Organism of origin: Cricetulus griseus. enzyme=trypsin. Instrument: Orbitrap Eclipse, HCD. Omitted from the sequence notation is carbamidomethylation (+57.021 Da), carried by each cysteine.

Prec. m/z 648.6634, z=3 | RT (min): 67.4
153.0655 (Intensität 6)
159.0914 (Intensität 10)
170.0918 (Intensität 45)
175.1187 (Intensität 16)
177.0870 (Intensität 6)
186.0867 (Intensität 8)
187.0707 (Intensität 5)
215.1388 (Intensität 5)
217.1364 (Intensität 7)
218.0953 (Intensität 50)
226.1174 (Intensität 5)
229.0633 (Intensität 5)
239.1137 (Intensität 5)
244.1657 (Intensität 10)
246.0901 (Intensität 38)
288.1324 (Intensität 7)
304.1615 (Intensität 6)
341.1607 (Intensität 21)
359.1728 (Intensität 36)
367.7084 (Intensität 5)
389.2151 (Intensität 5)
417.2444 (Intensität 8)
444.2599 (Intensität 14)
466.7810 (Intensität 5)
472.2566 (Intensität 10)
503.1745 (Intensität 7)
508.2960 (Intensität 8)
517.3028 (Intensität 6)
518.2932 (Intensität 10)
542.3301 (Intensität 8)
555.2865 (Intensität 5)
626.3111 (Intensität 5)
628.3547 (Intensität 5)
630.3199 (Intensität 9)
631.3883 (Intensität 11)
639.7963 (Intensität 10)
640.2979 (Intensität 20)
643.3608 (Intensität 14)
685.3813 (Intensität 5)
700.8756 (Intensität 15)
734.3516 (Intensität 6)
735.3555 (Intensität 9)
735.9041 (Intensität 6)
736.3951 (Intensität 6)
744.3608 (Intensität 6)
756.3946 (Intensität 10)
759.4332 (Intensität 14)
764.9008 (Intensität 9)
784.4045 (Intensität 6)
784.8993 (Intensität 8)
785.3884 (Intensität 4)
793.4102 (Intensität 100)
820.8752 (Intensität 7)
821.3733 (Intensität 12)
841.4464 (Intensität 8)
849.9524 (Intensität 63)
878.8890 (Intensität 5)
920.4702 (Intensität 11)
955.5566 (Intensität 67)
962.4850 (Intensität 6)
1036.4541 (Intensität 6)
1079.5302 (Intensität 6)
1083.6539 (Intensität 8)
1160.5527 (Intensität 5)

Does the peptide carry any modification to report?
No modifications to list.

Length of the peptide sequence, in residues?
The peptide has 17 residues.

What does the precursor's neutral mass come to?
Taking the proton mass 1.00728 off the m/z and then multiplying by 3 gives 1942.968 Da.

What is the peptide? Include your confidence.
NMIGQDSDKPVQITIER
Estimated probability: 99%
Not ruled out: n/a

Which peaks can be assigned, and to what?
- y1, 175.1187
- internal GQ, 186.0867
- internal IT, 215.1388
- a2, 218.0953
- b2-17, 229.0633
- b2, 246.0901
- y2, 304.1615
- b3-18, 341.1607
- b3, 359.1728
- y3, 417.2444
- y4, 518.2932
- y9^2, 542.3301
- y11^2, 643.3608
- y12^2, 700.8756
- y13-17^2, 756.3946
- y6, 759.4332
- y13^2, 764.9008
- y14-18^2, 784.4045
- y14-17^2, 784.8993
- y14^2, 793.4102
- y15-17^2, 841.4464
- y15^2, 849.9524
- y8, 955.5566
- y9, 1083.6539

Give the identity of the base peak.
Identity of m/z 793.4102: y14^2 - the last 14 residues (GQDSDKPVQITIER), charge 2+.

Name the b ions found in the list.
b2 and b3.

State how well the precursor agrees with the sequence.
By calculation the m/z is 648.6667, which means an error of -5.1 ppm.